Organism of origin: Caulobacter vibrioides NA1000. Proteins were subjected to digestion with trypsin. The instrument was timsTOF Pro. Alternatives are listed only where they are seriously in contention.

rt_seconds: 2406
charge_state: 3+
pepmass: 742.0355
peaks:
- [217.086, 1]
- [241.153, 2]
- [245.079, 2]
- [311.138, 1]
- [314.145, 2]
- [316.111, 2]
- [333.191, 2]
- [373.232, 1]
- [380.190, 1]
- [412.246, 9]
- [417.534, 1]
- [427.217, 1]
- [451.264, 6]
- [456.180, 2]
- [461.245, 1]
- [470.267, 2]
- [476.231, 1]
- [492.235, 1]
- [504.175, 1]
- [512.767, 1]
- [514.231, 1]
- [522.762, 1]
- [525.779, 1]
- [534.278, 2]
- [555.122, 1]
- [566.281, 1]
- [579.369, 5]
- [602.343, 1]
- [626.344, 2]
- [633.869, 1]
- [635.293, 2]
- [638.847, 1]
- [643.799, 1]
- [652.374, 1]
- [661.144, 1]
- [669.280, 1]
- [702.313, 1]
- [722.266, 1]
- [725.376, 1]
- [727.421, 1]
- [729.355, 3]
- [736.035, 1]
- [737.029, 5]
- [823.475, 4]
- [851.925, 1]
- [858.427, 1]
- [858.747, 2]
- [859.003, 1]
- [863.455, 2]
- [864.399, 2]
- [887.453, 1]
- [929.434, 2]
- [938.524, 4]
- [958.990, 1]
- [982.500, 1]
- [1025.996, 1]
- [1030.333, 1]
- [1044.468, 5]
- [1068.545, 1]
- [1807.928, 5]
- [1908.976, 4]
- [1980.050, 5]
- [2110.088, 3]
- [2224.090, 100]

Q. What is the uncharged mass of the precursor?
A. 2223.085 Da, found by subtracting 1.00728 from the m/z and multiplying the difference by 3.

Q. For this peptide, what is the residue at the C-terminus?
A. The residue is arginine (R).

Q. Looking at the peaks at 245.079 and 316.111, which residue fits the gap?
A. The gap equals 71.032 and corresponds to alanine (A), which has a residue mass of 71.037.

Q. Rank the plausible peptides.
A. DEATGDRLDALEDPFKLYR, 99%

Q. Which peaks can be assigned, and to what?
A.
217.086 → a2+
245.079 → b2+
316.111 → b3+
412.246 → y6++
451.264 → y3+
456.180 → b5-H2O+
461.245 → y7-NH3++
534.278 → y8++
579.369 → y4+
626.344 → y10++
635.293 → b12-NH3++
643.799 → b12++
736.035 → precursor-H2O+++
823.475 → y6+
938.524 → y7+
1044.468 → b10+
1807.928 → y15+
1908.976 → y16+
1980.050 → y17+
2224.090 → precursor+

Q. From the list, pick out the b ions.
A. b2, b3, b10 and b12.

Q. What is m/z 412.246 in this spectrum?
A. At m/z 412.246: y6++, corresponding to the last 6 residues (PFKLYR), charge 2+.

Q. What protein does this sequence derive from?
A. Succinate dehydrogenase iron-sulfur subunit (CCNA_03641, A0A0H3CC40), residues 209 to 227.